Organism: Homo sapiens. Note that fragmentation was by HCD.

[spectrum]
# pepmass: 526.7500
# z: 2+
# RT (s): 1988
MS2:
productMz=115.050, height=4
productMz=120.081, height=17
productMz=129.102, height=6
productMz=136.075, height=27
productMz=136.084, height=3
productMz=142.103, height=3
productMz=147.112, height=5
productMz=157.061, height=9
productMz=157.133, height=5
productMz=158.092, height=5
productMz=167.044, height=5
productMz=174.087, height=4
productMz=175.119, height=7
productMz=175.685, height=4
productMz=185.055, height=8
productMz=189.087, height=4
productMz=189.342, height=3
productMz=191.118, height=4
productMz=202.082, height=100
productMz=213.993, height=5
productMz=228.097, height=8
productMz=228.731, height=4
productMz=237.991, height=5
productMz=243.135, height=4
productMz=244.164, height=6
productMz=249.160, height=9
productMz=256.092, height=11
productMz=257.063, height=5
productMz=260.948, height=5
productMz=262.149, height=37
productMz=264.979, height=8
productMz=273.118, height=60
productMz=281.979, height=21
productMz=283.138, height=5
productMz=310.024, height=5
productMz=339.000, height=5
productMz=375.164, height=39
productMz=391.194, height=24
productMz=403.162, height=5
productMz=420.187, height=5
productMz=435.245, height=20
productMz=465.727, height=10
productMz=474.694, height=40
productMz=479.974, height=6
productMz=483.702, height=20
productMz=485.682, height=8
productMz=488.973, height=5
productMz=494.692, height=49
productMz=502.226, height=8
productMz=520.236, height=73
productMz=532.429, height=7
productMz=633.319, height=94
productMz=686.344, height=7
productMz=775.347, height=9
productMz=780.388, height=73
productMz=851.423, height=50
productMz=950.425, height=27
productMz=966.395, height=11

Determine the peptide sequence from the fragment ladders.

In neutral form, the 2+ precursor at m/z 526.7500 has a mass of 1051.485 Da.

y ladder, read from the C-terminal end, beginning with water plus a proton (19.018):
y1 175.119: +156.101 = R
y2 262.149: +87.030 = S
y3 391.194: +129.045 = E
y4 520.236: +129.042 = E
y5 633.319: +113.083 = L/I
y6 780.388: +147.069 = F
y7 851.423: +71.035 = A
What is left from the last y ion to MH+: 201.07 = a gap that fits N + S (order open)

b-ion ladder, read starting at the N-terminus, from a single proton (1.007):
b2 202.082: +201.075 = a gap that fits N + S (order open)
b3 273.118: +71.036 = A
b4 420.187: +147.069 = F

Result: [201.075 Da]AFLEESR, incomplete where a mass is shown. Leu and Ile weigh the same, so both are written L.

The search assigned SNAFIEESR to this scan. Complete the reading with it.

The gap of 201.075 is SN, calculated 201.075.
Peptide mass: 1051.493 Da (calculated).

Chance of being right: 90%
Ion assignments: Imm-F (120.081), y1-NH3 (158.092), a2 (174.087), y1 (175.119), b2-NH3 (185.055), b2 (202.082), int(IE) (243.135), b3-NH3 (256.092), y2 (262.149), b3 (273.118), y3 (391.194), b4-NH3 (403.162), b4 (420.187), y4-H2O (502.226), y4 (520.236), y5 (633.319), y6 (780.388), y7 (851.423)